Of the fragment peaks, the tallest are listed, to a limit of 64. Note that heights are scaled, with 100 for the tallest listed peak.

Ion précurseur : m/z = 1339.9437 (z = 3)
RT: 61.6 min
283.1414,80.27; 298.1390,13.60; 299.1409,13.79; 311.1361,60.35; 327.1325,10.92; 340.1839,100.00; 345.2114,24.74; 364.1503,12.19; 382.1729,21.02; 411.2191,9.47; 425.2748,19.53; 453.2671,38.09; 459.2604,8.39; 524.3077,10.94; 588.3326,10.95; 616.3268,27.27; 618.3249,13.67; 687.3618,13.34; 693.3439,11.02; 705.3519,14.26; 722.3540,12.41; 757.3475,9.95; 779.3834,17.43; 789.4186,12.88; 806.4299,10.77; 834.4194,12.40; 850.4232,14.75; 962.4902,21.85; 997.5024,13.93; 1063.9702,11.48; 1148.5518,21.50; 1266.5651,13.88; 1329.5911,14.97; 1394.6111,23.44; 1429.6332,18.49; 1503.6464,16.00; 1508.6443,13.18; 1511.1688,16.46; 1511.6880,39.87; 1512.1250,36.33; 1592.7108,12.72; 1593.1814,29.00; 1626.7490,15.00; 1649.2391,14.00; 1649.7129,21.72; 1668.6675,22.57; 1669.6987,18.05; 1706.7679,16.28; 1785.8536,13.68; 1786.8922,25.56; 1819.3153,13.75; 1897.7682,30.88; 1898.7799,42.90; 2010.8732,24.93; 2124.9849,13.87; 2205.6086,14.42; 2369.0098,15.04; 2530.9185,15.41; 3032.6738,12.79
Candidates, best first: {"FYAPELLYYAEQYNEILTQC(cam)C(cam)AEADKESC(cam)LTPK": "99%"}
Monoisotopic mass: 4016.8158 Da | Share of listed intensity explained: 63% | Backbone bonds with an ion: 17 of 32 | Precursor neutral mass: 4016.809 Da | Termini: one end was not made by the enzyme
Fragment matches:
283.1414,80.27 a2; 298.1390,13.60 internal APE; 299.1409,13.79 n/a; 311.1361,60.35 b2; 327.1325,10.92 n/a; 340.1839,100.00 internal PEL; 345.2114,24.74 y3; 364.1503,12.19 internal YAE; 382.1729,21.02 b3; 411.2191,9.47 internal APEL; 425.2748,19.53 n/a; 453.2671,38.09 internal PELL; 459.2604,8.39 n/a; 524.3077,10.94 n/a; 588.3326,10.95 n/a; 616.3268,27.27 internal PELLY; 618.3249,13.67 y5; 687.3618,13.34 y6-H2O; 693.3439,11.02 n/a; 705.3519,14.26 y6; 722.3540,12.41 n/a; 757.3475,9.95 n/a; 779.3834,17.43 internal PELLYY; 789.4186,12.88 n/a; 806.4299,10.77 a7; 834.4194,12.40 b7; 850.4232,14.75 n/a; 962.4902,21.85 y8; 997.5024,13.93 b8; 1063.9702,11.48 n/a; 1148.5518,21.50 y10; 1266.5651,13.88 n/a; 1329.5911,14.97 y22^2+; 1394.6111,23.44 n/a; 1429.6332,18.49 y24^2+; 1503.6464,16.00 n/a; 1508.6443,13.18 y13; 1511.1688,16.46 y25^2+; 1511.6880,39.87 y25^2+ iso1; 1512.1250,36.33 n/a; 1592.7108,12.72 b26^2+; 1593.1814,29.00 n/a; 1626.7490,15.00 n/a; 1649.2391,14.00 y27^2+; 1649.7129,21.72 n/a; 1668.6675,22.57 y14; 1669.6987,18.05 n/a; 1706.7679,16.28 n/a; 1785.8536,13.68 n/a; 1786.8922,25.56 n/a; 1819.3153,13.75 n/a; 1897.7682,30.88 y16; 1898.7799,42.90 y16 iso1; 2010.8732,24.93 y17; 2124.9849,13.87 n/a; 2205.6086,14.42 n/a; 2369.0098,15.04 n/a; 2530.9185,15.41 n/a; 3032.6738,12.79 n/a

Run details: Conditions of this sample: material: lung. Protease used: trypsin. The fragments were produced by HCD.